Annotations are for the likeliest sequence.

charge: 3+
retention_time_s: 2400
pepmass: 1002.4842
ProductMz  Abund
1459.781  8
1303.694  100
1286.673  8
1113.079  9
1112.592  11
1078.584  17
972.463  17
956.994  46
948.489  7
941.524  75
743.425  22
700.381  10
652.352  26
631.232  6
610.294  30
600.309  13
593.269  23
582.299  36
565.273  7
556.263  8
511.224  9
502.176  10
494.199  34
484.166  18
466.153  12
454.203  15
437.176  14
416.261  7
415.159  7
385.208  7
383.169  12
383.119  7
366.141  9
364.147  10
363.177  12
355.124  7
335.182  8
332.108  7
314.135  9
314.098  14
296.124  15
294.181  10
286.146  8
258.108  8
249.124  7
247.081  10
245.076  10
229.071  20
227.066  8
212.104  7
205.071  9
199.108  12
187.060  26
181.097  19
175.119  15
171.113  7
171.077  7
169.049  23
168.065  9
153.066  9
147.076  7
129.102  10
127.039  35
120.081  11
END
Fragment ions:
- y12, 1303.69
- y8, 941.52
- y20^2+, 956.99
- y12^2+, 652.35
- y6, 743.43
- int PT-18, 181.10
- y9, 1078.58
- int DPT-18, 296.12
- int PGGGNA, 454.20
- y1, 175.12
- b3-18, 314.10
- int PGGGN, 383.17
- int PGAH, 363.18
- int PT, 199.11
- F immonium, 120.08
- y23^2+, 1112.59
- b5-18, 502.18
- b2, 245.08
- int DPT, 314.14
- y14, 1459.78
- b2-18, 227.07
- y12-17, 1286.67
- b3, 332.11
- int PT-28, 171.11
- y3, 416.26
- int TF, 249.12
- int PGG, 212.10
- y20-17^2+, 948.49
Proposed sequence: EDSSTFDPTLPGGGNAGVPGAHPTPMVLQR, probability 90%
Error: -1.4 ppm
Neutral mass: 3004.431 Da
Order not shown by the fragments: E1-D2, S4-D7, P8-L10, P11-A16, G17-V18, P19-A21, P23-T24, P25-V27, L28-Q29

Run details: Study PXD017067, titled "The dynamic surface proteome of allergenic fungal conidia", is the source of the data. Live conidia washed in ammonium bicarbonate, shaved with trypsin for 5 min, filtered and dried; secreted proteins purified by C4 SPE and digested. Nano-RSLC C18 reversed-phase, Q Exactive Plus/HF, positive mode, Top10 DDA with HCD. Experimental condition: organism: Alternaria alternata; material: resting conidia. The digest was prepared with trypsin.